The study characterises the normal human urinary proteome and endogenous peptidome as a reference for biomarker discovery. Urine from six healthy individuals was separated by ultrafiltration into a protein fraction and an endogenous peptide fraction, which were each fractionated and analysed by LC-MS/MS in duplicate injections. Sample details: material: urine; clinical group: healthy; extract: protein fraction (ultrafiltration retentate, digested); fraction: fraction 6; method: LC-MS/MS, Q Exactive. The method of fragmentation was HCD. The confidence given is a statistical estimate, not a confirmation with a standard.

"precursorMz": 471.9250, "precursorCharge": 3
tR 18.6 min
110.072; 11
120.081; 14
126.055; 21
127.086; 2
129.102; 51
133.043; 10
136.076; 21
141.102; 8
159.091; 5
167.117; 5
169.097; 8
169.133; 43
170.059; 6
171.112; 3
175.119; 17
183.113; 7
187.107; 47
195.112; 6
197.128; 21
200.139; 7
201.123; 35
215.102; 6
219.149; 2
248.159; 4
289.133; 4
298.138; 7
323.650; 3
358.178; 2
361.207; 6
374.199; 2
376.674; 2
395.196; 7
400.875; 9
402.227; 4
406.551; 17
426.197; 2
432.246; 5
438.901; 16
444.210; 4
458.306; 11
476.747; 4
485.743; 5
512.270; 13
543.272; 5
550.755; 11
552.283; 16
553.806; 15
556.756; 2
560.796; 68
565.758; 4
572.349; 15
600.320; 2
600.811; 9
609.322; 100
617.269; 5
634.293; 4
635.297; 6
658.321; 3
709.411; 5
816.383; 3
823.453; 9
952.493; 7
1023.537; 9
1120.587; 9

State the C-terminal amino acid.
Residue: arginine (R).

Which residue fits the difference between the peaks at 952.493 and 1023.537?
That is a gap of 71.044, so it matches alanine (A) (residue mass 71.037).

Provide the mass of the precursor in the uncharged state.
1412.753 Da, the result of (m/z minus 1.00728) times 3.

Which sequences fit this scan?
VPPPAENHNGIIR, 0.99

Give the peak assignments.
[(110.072, "immonium H"), (141.102, "internal PA-CO"), (167.117, "internal PP-CO"), (169.097, "internal PA"), (169.133, "a2"), (171.112, "internal GI"), (175.119, "y1"), (195.112, "internal PP"), (197.128, "b2"), (298.138, "internal PAE"), (374.199, "y10+++"), (406.551, "y11+++"), (438.901, "y12+++"), (458.306, "y4"), (476.747, "y8++"), (512.270, "y9++"), (552.283, "y10-NH3++"), (560.796, "y10++"), (572.349, "y5"), (600.320, "y11-H2O++"), (600.811, "y11-NH3++"), (609.322, "y11++"), (709.411, "y6"), (823.453, "y7"), (952.493, "y8"), (1023.537, "y9"), (1120.587, "y10")]